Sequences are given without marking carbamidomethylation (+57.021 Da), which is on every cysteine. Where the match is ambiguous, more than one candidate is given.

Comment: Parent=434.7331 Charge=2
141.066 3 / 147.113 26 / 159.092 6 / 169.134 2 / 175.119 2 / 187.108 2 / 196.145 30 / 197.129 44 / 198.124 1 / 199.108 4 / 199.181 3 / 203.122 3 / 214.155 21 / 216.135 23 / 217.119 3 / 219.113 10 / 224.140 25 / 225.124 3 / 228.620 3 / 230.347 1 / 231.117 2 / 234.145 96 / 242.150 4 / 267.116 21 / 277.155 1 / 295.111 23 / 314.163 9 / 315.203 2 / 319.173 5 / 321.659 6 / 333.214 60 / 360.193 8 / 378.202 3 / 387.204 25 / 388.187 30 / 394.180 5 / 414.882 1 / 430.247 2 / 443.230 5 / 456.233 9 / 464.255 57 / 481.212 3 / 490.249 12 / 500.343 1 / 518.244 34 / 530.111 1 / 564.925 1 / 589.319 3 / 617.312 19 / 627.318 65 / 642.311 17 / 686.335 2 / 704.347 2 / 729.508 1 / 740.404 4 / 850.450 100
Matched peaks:
147.11 → y1
234.15 → y2
333.21 → y3
464.26 → y4
627.32 → y5
314.16 → y5^2
740.40 → y6
242.15 → b2
216.14 → y2-18
217.12 → y2-17
315.20 → y3-18
224.14 → b2-18
225.12 → b2-17
387.20 → b3-18
388.19 → b3-17
518.24 → b4-18
617.31 → b5-18
704.35 → b6-18
214.16 → a2
187.11 → int(VS)
203.12 → int(MV-28)
231.12 → int(MV)
267.12 → int(YM-28)
277.16 → int(LY)
295.11 → int(YM)
394.18 → int(YMV)
481.21 → int(YMVS)
Rank 1: QLYMVSK
How sure: 0.99
Mods: none | Molecular formula: C39H65N9O11S | Monoisotopic mass: 867.4524 Da | Species: Mus musculus

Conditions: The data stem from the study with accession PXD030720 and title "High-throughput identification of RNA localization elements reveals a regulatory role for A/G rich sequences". The sample material stems from Mus musculus. Experimental condition: material: RNA pull-down eluate from differentiated neuronal cell lysate; extract: desthiobiotinylated RNA affinity purification. The digest was prepared with trypsin. What were the spectra measured on? Q Exactive HF. Peaks come from MaxQuant's processed lists, in which most multiply charged fragments are given as 1+.